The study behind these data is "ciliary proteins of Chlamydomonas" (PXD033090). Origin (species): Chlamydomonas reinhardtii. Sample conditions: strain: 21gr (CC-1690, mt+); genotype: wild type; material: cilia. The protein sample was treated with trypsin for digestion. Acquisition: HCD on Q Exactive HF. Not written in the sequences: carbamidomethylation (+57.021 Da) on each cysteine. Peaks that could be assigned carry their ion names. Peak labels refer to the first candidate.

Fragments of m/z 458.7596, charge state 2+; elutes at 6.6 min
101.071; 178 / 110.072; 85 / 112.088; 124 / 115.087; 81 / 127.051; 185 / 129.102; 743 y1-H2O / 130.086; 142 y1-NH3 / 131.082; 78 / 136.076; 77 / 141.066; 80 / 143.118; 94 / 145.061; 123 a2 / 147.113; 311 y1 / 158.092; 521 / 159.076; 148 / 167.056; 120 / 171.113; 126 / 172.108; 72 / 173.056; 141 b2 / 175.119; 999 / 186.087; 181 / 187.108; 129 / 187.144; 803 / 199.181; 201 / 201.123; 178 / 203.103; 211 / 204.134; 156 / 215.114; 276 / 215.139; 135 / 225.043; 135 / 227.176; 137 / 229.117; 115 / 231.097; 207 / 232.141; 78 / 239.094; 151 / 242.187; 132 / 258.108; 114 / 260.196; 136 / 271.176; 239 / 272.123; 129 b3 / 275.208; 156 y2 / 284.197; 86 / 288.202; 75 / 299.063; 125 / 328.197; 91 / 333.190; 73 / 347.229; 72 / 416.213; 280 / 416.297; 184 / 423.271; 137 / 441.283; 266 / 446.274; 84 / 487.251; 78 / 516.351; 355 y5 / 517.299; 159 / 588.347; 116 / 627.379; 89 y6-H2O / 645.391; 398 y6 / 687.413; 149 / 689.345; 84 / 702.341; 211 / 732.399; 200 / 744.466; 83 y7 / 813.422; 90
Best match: GDVEGALKK
Conf.: secure
Not ruled out: nothing close
Mods: none
Formula: C39H69N11O14
Precursor mass error: +2.3 ppm
Explained intensity: 22%
Bond coverage: 5 of 8
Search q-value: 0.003
Neutral mass: 915.505 Da
Order not shown by the fragments: G1-D2, G5-L7